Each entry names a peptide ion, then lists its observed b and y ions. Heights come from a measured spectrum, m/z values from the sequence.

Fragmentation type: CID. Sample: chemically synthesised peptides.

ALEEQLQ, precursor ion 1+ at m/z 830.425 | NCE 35
260.160 1 y2
314.171 2 b3
388.219 4 y3
443.214 5 b4
517.262 3 y4
571.272 24 b5
646.304 5 y5
684.356 100 b6

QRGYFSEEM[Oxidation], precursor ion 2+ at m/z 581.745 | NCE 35
166.053 11 y1
285.167 9 b2
295.096 36 y2
342.188 3 b3
424.138 15 y3
434.701 2 b7 2+
499.222 15 b8 2+
505.252 40 b4
511.170 95 y4
652.320 89 b5
658.239 39 y5
739.352 35 b6
821.302 3 y6
868.395 86 b7
878.324 16 y7
997.437 100 b8
1034.425 1 y8

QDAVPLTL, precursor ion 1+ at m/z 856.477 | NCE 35
315.130 3 b3
414.198 11 b4
443.286 100 y4
542.355 3 y5
613.392 2 y6
624.335 9 b6
725.383 20 b7

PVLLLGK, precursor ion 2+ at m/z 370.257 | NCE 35
147.113 2 y1
197.128 31 b2
204.134 5 y2
310.213 7 b3
317.218 6 y3
423.297 4 b4
430.302 12 y4
536.381 3 b5
543.386 100 y5
593.402 2 b6
642.455 17 y6

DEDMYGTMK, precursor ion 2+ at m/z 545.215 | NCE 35
245.077 29 b2
278.153 3 y2
300.147 2 y5 2+
360.104 26 b3
379.201 5 y3
423.180 1 y7 2+
436.222 28 y4
487.702 6 y8 2+
491.144 13 b4
599.286 40 y5
654.208 13 b5
711.229 3 b6
730.326 23 y6
812.277 5 b7
845.353 100 y7
943.317 4 b8

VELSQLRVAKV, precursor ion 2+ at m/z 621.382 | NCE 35
229.118 23 b2
246.181 8 y2
286.698 2 y5 2+
317.218 10 y3
342.202 10 b3
343.240 6 y6 2+
407.269 8 y7 2+
413.743 5 b7 2+
416.287 6 y4
429.234 10 b4
450.785 13 y8 2+
463.277 13 b8 2+
498.795 16 b9 2+
507.327 89 y9 2+
557.293 39 b5
562.843 95 b10 2+
571.848 100 y10 2+
572.388 73 y5
670.377 6 b6
685.472 24 y6
813.531 23 y7
826.478 21 b7
900.562 31 y8
925.547 27 b8
996.584 77 b9
1013.647 26 y9
1124.679 8 b10

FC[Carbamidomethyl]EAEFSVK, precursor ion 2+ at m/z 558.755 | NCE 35
246.181 2 y2
308.106 30 b2
333.213 4 y3
437.149 11 b3
480.282 12 y4
485.221 24 y8 2+
508.186 5 b4
609.324 11 y5
637.229 3 b5
680.361 32 y6
784.297 2 b6
809.404 100 y7
969.435 8 y8
970.398 6 b8

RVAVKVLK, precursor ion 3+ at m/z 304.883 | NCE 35
128.592 83 b2 2+
147.113 35 y1
180.136 11 y3 2+
244.184 17 y4 2+
256.177 17 b2
260.197 29 y2
277.692 10 b5 2+
293.718 2 y5 2+
327.214 94 b3
329.237 1 y6 2+
359.265 77 y3
378.771 3 y7 2+
383.769 63 b7 2+
426.282 100 b4
487.360 27 y4
554.377 26 b5

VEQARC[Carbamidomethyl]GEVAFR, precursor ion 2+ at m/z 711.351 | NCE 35
229.118 3 b2
322.187 7 y2
339.682 3 y6 2+
357.177 6 b3
393.224 17 y3
401.187 2 b7 2+
419.697 1 y7 2+
428.214 4 b4
465.709 3 b8 2+
492.293 58 y4
497.748 3 y8 2+
515.243 5 b9 2+
533.267 4 y9 2+
550.761 2 b10 2+
584.315 10 b5
597.296 100 y10 2+
621.336 4 y5
624.296 2 b11 2+
661.817 3 y11 2+
678.357 20 y6
744.346 4 b6
801.367 7 b7
838.388 35 y7
930.410 59 b8
994.489 2 y8
1029.478 22 b9
1100.515 27 b10
1247.584 27 b11

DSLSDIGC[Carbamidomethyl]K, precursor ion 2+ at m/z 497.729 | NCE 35
147.113 1 y1
203.066 8 b2
307.143 4 y2
316.150 10 b3
364.165 34 y3
396.700 42 y7 2+
403.182 12 b4
440.216 8 y8 2+
477.249 15 y4
518.209 6 b5
592.276 24 y5
631.293 13 b6
679.308 100 y6
688.315 2 b7
792.392 35 y7
848.345 9 b8

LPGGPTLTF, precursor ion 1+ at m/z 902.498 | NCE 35
325.187 2 b4
380.218 6 y3
422.240 1 b5
481.266 2 y4
523.287 54 b6
578.318 24 y5
635.340 11 y6
636.372 100 b7
692.361 12 y7
737.419 44 b8
789.414 72 y8

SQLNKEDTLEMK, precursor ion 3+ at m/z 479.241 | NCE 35
216.098 29 b2
260.644 2 y4 2+
278.153 13 y2
311.167 2 y5 2+
329.182 6 b3
350.685 5 b6 2+
368.681 2 y6 2+
407.196 5 y3
408.198 30 b7 2+
433.202 1 y7 2+
443.225 4 b4
458.722 4 b8 2+
497.250 2 y8 2+
515.264 5 b9 2+
520.280 9 y4
554.271 25 y9 2+
571.320 7 b5
579.786 6 b10 2+
610.813 100 y10 2+
621.328 8 y5
674.842 1 y11 2+
700.362 2 b6
736.355 6 y6
815.389 3 b7
916.437 2 b8

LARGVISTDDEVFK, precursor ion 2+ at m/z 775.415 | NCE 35
294.181 35 y2
341.230 6 b3
393.250 16 y3
398.251 2 b4
399.745 2 b8 2+
457.259 3 b9 2+
470.717 1 y8 2+
497.319 13 b5
514.772 9 b10 2+
522.292 45 y4
527.259 1 y9 2+
576.793 2 y10 2+
579.293 12 b11 2+
605.304 2 y11 2+
610.404 54 b6
628.828 4 b12 2+
637.319 56 y5
683.354 8 y12 2+
697.436 9 b7
702.362 3 b13 2+
718.873 16 y13 2+
752.346 12 y6
798.483 8 b8
853.394 6 y7
913.510 73 b9
940.426 19 y8
1028.537 83 b10
1053.510 12 y9
1152.578 2 y10
1157.580 66 b11
1209.600 14 y11
1256.648 100 b12
1403.717 40 b13